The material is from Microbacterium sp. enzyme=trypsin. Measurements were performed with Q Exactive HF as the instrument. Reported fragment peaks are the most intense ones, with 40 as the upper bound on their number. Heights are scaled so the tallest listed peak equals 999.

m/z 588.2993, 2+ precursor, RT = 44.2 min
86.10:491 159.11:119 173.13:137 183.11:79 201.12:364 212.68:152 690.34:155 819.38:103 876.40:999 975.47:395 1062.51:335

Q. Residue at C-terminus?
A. Arginine [R].

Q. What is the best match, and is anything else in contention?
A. ISVGEEDSIAR
Posterior probability: 99%

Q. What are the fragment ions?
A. y8 876.40, immonium L/I 86.10, y9 975.47, b2 201.12, y10 1062.51, y6 690.34, a2 173.13, y7 819.38, b2-H2O 183.11

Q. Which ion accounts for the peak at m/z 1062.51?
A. The peak at m/z 1062.51 comes from y10, that is, the last 10 residues (SVGEEDSIAR), charge 1+.

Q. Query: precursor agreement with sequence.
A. Calc. m/z 588.2988, error +0.9 ppm.